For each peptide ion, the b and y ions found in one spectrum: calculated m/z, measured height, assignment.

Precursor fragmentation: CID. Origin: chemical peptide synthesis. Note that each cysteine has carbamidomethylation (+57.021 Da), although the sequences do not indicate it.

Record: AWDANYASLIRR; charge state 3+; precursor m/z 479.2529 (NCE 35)
166.114;1 (y2(2+))
175.119;1 (y1)
222.656;1 (y3(2+))
258.124;13 (b2)
279.198;1 (y4(2+))
322.714;1 (y5(2+))
331.220;1 (y2)
358.232;1 (y6(2+))
373.151;2 (b3)
439.764;1 (y7(2+))
444.188;1 (b4)
444.304;1 (y3)
496.785;2 (y8(2+))
532.304;10 (y9(2+))
557.388;1 (y4)
558.231;1 (b5)
589.817;100 (y10(2+))
631.320;1 (b11(2+))
644.420;1 (y5)
682.857;4 (y11(2+))
721.294;1 (b6)
879.363;1 (b8)
992.447;1 (b9)
992.564;1 (y8)

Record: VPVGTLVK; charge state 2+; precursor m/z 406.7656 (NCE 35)
147.113;1 (y1)
197.128;7 (b2)
246.181;1 (y2)
259.171;1 (y5(2+))
296.197;2 (b3)
308.705;2 (y6(2+))
353.218;1 (b4)
357.231;100 (y7(2+))
359.265;1 (y3)
454.266;1 (b5)
460.313;1 (y4)
517.334;8 (y5)
567.350;1 (b6)
616.403;22 (y6)
666.419;2 (b7)
713.456;11 (y7)

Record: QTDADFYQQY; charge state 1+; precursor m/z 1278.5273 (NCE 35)
416.178;1 (b4)
438.198;14 (y3)
531.205;8 (b5)
601.262;30 (y4)
678.273;16 (b6)
748.330;24 (y5)
841.336;49 (b7)
863.357;11 (y6)
934.394;25 (y7)
969.395;66 (b8)
1049.421;9 (y8)
1097.453;100 (b9)
1150.469;5 (y9)

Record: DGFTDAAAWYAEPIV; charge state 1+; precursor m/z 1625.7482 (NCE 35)
536.199;1 (b5)
607.236;1 (b6)
678.273;3 (b7)
691.366;2 (y6)
749.310;7 (b8)
877.445;5 (y7)
935.389;25 (b9)
948.483;2 (y8)
1019.520;1 (y9)
1098.453;30 (b10)
1169.490;27 (b11)
1298.532;100 (b12)
1306.631;1 (y12)
1395.585;1 (b13)
1453.700;1 (y13)
1508.669;16 (b14)
1510.721;1 (y14)

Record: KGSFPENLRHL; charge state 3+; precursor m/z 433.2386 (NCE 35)
132.102;4 (y1)
186.124;1 (b2)
213.135;1 (y3(2+))
259.142;2 (b5(2+))
269.677;17 (y4(2+))
273.156;1 (b3)
323.663;2 (b6(2+))
326.698;21 (y5(2+))
380.685;4 (b7(2+))
391.219;1 (y6(2+))
420.224;13 (b4)
425.262;18 (y3)
437.227;1 (b8(2+))
439.746;21 (y7(2+))
513.280;9 (y8(2+))
515.277;9 (b9(2+))
517.277;2 (b5)
538.346;12 (y4)
556.796;17 (y9(2+))
583.807;77 (b10(2+))
585.307;100 (y10(2+))
646.320;9 (b6)
652.389;20 (y5)
760.362;3 (b7)
781.432;3 (y6)
873.446;1 (b8)
878.484;8 (y7)
1025.553;1 (y8)
1029.548;1 (b9)

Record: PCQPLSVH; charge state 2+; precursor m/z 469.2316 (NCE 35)
156.077;37 (y1)
228.134;2 (y4(2+))
255.145;13 (y2)
258.091;57 (b2)
276.661;1 (y5(2+))
340.690;1 (y6(2+))
342.177;22 (y3)
386.149;66 (b3)
420.705;17 (y7(2+))
455.261;5 (y4)
483.202;2 (b4)
552.314;100 (y5)
596.286;20 (b5)
680.373;26 (y6)
683.318;11 (b6)
782.387;24 (b7)
840.403;15 (y7)

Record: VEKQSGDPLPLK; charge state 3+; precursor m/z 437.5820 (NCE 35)
147.113;2 (y1)
179.110;1 (b3(2+))
179.128;1 (y3(2+))
229.118;17 (b2)
243.140;1 (b4(2+))
260.197;1 (y2)
284.197;48 (y5(2+))
286.656;1 (b5(2+))
315.166;2 (b6(2+))
341.710;4 (y6(2+))
357.213;22 (b3)
357.250;22 (y3)
370.221;1 (y7(2+))
372.680;65 (b7(2+))
413.737;2 (y8(2+))
421.206;4 (b8(2+))
470.334;4 (y4)
477.748;6 (b9(2+))
477.766;6 (y9(2+))
485.272;2 (b4)
526.275;2 (b10(2+))
541.814;100 (y10(2+))
567.386;63 (y5)
572.304;1 (b5)
582.817;3 (b11(2+))
606.335;65 (y11(2+))
629.325;2 (b6)
682.413;5 (y6)
739.435;2 (y7)
744.352;18 (b7)
826.467;1 (y8)
841.405;1 (b8)
954.489;2 (b9)
954.525;2 (y9)

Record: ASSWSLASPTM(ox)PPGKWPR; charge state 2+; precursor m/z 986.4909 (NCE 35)
432.188;1 (b4)
458.251;11 (y3)
519.220;1 (b5)
543.282;2 (y9(2+))
586.346;3 (y4)
591.808;4 (y10(2+))
632.304;5 (b6)
635.324;3 (y11(2+))
643.367;3 (y5)
670.843;3 (y12(2+))
703.341;4 (b7)
727.385;8 (y13(2+))
740.420;8 (y6)
770.901;9 (y14(2+))
790.373;5 (b8)
837.473;100 (y7)
850.909;4 (b16(2+))
863.940;7 (y15(2+))
887.426;2 (b9)
899.435;2 (b17(2+))
907.456;10 (y16(2+))
950.972;7 (y17(2+))
988.473;1 (b10)
1085.556;3 (y9)
1135.509;9 (b11)
1182.609;87 (y10)
1232.562;3 (b12)
1269.641;68 (y11)
1329.614;1 (b13)
1340.678;34 (y12)
1386.636;3 (b14)
1453.762;6 (y13)
1514.731;4 (b15)
1540.794;6 (y14)
1700.810;10 (b16)
1726.873;1 (y15)
1797.863;3 (b17)
1813.905;1 (y16)

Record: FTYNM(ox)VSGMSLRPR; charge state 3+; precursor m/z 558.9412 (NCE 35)
175.119;1 (y1)
249.123;7 (b2)
271.182;1 (y4(2+))
272.172;1 (y2)
314.698;1 (y5(2+))
380.218;1 (y6(2+))
408.729;5 (y7(2+))
412.187;3 (b3)
428.273;3 (y3)
452.245;14 (y8(2+))
501.779;19 (y9(2+))
526.230;5 (b4)
541.357;18 (y4)
575.297;10 (y10(2+))
628.389;1 (y5)
632.318;31 (y11(2+))
673.265;4 (b5)
702.326;1 (b12(2+))
713.850;100 (y12(2+))
750.852;1 (b13(2+))
759.429;1 (y6)
764.374;19 (y13(2+))
816.451;1 (y7)
859.365;1 (b7)
903.483;1 (y8)
916.387;1 (b8)
1002.551;1 (y9)
1047.427;1 (b9)
1149.587;1 (y10)

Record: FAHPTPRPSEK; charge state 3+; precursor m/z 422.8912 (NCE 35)
147.113;5 (y1)
182.097;1 (y3(2+))
219.113;14 (b2)
227.116;1 (b4(2+))
230.624;1 (y4(2+))
276.155;1 (y2)
277.640;1 (b5(2+))
356.172;47 (b3)
357.201;16 (y6(2+))
404.217;4 (b7(2+))
407.725;3 (y7(2+))
452.743;9 (b8(2+))
453.224;2 (b4)
456.251;100 (y8(2+))
496.259;2 (b9(2+))
524.780;69 (y9(2+))
554.272;1 (b5)
560.780;34 (b10(2+))
616.341;1 (y5)
651.325;1 (b6)
713.394;16 (y6)
807.426;1 (b7)
814.442;3 (y7)
904.479;1 (b8)
911.495;5 (y8)
991.511;1 (b9)

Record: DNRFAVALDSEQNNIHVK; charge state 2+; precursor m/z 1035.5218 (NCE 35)
383.240;4 (y3)
386.178;1 (b3)
496.324;1 (y4)
533.247;1 (b4)
545.270;1 (b10(2+))
592.289;1 (y10(2+))
604.284;2 (b5)
610.367;1 (y5)
673.820;1 (b12(2+))
684.349;1 (y12(2+))
703.352;5 (b6)
724.410;2 (y6)
733.884;1 (y13(2+))
769.402;1 (y14(2+))
774.389;4 (b7)
787.863;2 (b14(2+))
844.405;3 (b15(2+))
852.469;3 (y7)
887.473;15 (b8)
912.935;38 (b16(2+))
920.987;4 (y16(2+))
962.469;25 (b17(2+))
978.008;100 (y17(2+))
981.511;3 (y8)
1002.500;37 (b9)
1068.543;25 (y9)
1089.532;1 (b10)
1183.570;4 (y10)
1218.575;6 (b11)
1296.654;2 (y11)
1346.634;3 (b12)
1367.691;4 (y12)
1460.676;3 (b13)
1466.760;1 (y13)
1537.797;1 (y14)
1574.719;3 (b14)
1684.865;1 (y15)
1687.803;11 (b15)
1824.862;1 (b16)

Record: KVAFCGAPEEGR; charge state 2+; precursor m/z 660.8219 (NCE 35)
228.171;5 (b2)
232.140;14 (y2)
299.208;5 (b3)
332.168;1 (b6(2+))
358.172;1 (y7(2+))
361.183;16 (y3)
416.213;1 (b8(2+))
438.187;2 (y8(2+))
446.276;13 (b4)
490.226;3 (y4)
545.255;3 (b10(2+))
547.240;2 (y10(2+))
587.278;62 (y5)
596.774;12 (y11(2+))
606.307;25 (b5)
663.328;1 (b6)
715.337;78 (y7)
734.365;39 (b7)
831.418;1 (b8)
875.368;61 (y8)
960.461;21 (b9)
1022.436;39 (y9)
1089.503;24 (b10)
1093.473;100 (y10)
1146.525;4 (b11)
1192.542;29 (y11)